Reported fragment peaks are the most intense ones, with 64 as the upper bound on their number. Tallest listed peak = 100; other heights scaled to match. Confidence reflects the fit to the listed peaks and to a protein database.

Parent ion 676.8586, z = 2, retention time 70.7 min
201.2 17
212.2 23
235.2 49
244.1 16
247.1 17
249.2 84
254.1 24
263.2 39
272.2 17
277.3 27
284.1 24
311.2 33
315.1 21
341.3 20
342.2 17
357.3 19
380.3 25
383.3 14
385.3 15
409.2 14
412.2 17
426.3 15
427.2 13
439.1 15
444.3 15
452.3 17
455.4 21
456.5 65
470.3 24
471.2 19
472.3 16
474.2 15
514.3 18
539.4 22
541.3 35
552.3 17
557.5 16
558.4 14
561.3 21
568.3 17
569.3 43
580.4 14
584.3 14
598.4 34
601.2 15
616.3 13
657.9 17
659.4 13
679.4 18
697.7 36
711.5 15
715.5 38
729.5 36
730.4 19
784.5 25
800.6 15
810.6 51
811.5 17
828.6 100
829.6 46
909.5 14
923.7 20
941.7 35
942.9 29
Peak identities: [(249.2, "y2+ +VM"), (412.2, "y3+ +Y"), (201.2, "b2+ +IS"), (272.2, "b3+ +A"), (385.3, "b4+ +L"), (601.2, "b6+ +SE"), (729.5, "b8+ +AG"), (828.6, "b9+ +V"), (941.7, "b10+ +I"), (254.1, "b3-H2O+"), (711.5, "b8-H2O+"), (810.6, "b9-H2O+"), (923.7, "b10-H2O+"), (244.1, "a3+"), (357.3, "a4+"), (444.3, "a5+"), (730.4, "b8+ isotope"), (811.5, "b9-H2O+ isotope"), (829.6, "b9+ isotope")]
Possible sequences:
1) ISALSEAGVIYVM | 99%
Formula: C61H101N13O19S | Calculated monoisotopic mass: 1351.7057 Da | Error: -2.3 ppm | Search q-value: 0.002 | Measured neutral mass: 1351.703 Da | Specificity: one end was not made by the enzyme | Residues the ladder does not order: I1-S2, S5-E6, A7-G8, V12-M13

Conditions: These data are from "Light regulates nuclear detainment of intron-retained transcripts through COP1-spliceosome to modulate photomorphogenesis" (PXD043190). Material from Arabidopsis thaliana was analysed. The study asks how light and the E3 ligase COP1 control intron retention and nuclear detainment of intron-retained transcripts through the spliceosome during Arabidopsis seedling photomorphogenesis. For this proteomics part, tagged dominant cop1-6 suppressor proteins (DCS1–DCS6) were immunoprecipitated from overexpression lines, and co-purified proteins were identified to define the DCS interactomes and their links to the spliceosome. Recorded for this sample: genotype: DCS4 overexpression (Flag tag); treatment: immunoprecipitation bait DCS4 (Flag tag). The peptides result from digestion with trypsin. The peptide ions were fragmented by HCD; the mass spectrometer was Orbitrap Fusion. Expect fragment mass errors of up to 0.5 m/z.